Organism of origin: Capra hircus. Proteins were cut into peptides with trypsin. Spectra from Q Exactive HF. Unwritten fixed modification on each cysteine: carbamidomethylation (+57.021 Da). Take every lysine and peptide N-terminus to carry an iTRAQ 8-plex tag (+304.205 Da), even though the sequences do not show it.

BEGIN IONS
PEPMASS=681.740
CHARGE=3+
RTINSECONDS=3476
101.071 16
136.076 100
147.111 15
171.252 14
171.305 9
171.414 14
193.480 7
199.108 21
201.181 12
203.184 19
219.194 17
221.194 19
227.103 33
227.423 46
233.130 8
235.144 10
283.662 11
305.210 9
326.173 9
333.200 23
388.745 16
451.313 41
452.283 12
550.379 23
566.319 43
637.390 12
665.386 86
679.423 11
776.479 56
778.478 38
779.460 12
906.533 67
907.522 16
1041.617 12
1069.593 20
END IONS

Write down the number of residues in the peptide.
Residues: 12.

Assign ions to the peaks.
101.071 is imm Q, 136.076 is imm Y, 199.108 is internal PE-CO, 227.103 is internal PE, 305.210 is whole tag, 388.745 is y4 2+, 451.313 is y1, 452.283 is b1, 550.379 is y2, 566.319 is b2, 637.390 is a3, 665.386 is b3, 679.423 is y3, 776.479 is y4, 778.478 is b4, 906.533 is b5, 1069.593 is b6

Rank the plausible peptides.
1. FNVLQYVVPEVK (prob. 99%)

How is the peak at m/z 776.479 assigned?
m/z 776.479, ion y4, the last 4 residues (PEVK), charge 1+.

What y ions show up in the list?
y1, y2, y3 and y4.

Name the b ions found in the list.
b1, b2, b3, b4, b5 and b6.